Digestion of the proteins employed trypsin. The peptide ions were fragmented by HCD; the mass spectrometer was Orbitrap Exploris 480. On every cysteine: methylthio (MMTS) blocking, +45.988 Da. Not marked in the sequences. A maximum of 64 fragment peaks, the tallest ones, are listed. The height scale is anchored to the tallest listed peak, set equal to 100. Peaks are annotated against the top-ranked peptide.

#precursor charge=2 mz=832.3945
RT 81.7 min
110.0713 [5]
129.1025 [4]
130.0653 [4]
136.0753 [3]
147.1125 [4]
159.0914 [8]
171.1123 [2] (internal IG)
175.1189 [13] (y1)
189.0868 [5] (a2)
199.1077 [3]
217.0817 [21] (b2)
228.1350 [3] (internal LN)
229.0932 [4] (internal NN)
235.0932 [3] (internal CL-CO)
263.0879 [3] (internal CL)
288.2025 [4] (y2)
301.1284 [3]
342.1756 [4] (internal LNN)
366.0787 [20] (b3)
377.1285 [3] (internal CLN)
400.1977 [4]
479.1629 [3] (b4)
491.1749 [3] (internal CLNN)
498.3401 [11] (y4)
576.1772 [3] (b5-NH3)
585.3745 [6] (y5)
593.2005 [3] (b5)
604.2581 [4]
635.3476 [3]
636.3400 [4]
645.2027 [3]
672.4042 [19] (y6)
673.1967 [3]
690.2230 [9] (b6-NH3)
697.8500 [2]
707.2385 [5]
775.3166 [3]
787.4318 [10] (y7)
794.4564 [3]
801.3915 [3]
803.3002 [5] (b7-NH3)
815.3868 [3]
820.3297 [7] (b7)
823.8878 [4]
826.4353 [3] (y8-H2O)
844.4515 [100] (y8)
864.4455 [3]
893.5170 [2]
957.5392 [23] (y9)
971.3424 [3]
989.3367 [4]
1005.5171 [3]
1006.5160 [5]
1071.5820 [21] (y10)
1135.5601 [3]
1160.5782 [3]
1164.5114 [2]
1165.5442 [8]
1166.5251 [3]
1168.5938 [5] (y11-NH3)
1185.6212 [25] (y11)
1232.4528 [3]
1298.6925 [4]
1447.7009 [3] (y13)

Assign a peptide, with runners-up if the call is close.
SECLNNIGDSSPLIR, probability 0.99

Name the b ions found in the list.
b2, b3, b4, b5 and b7.

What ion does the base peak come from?
The ion at m/z 844.4515 is y8, corresponding to the last 8 residues (GDSSPLIR), charge 1+.

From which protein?
Transportin-1 (Tnpo1, F1LQP9), residues 79 to 93.

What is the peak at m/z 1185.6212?
The annotation at m/z 1185.6212 is y11, which stands for the last 11 residues (NNIGDSSPLIR), charge 1+.